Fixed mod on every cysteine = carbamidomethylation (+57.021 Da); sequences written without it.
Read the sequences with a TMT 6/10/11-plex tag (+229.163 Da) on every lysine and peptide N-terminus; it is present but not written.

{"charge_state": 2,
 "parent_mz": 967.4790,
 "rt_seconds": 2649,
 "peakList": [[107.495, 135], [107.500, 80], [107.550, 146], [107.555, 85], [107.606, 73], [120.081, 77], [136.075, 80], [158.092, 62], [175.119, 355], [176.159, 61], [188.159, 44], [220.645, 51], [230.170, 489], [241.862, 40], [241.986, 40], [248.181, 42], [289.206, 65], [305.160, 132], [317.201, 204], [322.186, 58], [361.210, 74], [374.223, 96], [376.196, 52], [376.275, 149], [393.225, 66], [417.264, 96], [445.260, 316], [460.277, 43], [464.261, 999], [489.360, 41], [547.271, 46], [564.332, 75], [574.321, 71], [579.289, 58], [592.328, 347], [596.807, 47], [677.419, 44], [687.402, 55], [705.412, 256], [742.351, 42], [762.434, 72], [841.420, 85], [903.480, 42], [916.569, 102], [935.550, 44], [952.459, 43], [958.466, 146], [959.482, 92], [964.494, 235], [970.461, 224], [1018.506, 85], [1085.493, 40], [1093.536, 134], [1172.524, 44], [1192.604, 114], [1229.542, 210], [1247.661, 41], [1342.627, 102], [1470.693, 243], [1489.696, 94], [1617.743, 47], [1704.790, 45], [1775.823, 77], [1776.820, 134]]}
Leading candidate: SGAFLGSDEVYDAAFR
P(correct): 99%
Molecular formula: C84[13C]4H129N20[15N]O28
Theoretical neutral mass: 1932.9420 Da
Precursor error: +0.7 ppm
Share of listed intensity explained: 76%
Backbone bonds with an ion: 15 of 15
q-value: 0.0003
Observed mass: 1932.943 Da
Specificity: one end was not made by the enzyme
Fragment assignments: imm. F 120.08; imm. Y 136.08; y1-NH3 158.09; y1 175.12; cleaved tag 230.17; a1 289.21; y2-NH3 305.16; b1 317.20; y2 322.19; b2 374.22; y3-NH3 376.20; y3 393.23; a3 417.26; b3 445.26; y4 464.26; a4 564.33; b4-H2O 574.32; y5 579.29; b4 592.33; a5 677.42; b5-H2O 687.40; b5 705.41; y6 742.35; b6 762.43; y7 841.42; y8-H2O 952.46; p-H2O^2+ 958.47; b8 964.49; y8 970.46; y9 1085.49; b9 1093.54; y10 1172.52; b10 1192.60; y11 1229.54; y12 1342.63; b12 1470.69; y13 1489.70; y15 1617.74

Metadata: The biological material was derived from Oceanidesulfovibrio marinus. Conditions of this sample: run type: fraction series; strain: CS1; material: cells. The digest was prepared with trypsin. Fragmentation by HCD; spectra measured on Q Exactive Plus.